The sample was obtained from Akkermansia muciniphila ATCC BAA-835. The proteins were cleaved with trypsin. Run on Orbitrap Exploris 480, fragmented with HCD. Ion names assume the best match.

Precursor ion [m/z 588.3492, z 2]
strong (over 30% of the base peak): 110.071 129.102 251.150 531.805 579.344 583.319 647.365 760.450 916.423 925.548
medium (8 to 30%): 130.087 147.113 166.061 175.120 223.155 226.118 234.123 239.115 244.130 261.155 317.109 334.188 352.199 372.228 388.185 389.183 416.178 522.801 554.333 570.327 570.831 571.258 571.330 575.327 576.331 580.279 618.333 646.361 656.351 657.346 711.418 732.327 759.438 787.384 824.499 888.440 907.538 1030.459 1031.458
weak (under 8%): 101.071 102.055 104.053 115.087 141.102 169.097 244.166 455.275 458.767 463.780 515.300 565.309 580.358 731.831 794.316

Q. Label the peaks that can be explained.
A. b2 (251.150) | y1-18 (129.102) | y9 (925.548) | y6 (583.319) | precursor-18^2+ (579.344) | y10^2+ (531.805) | H immonium (110.071) | y1 (147.113) | y10-18^2+ (522.801) | y4 (372.228) | y8 (824.499) | b3 (352.199) | y7 (711.418) | a2 (223.155) | internal PGA (226.118) | y9-18 (907.538) | y1-17 (130.087) | b3-18 (334.188) | internal HT (239.115) | b10^2+ (515.300)

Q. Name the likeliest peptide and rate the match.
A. {"LHTIKPNPGAK": "99%"}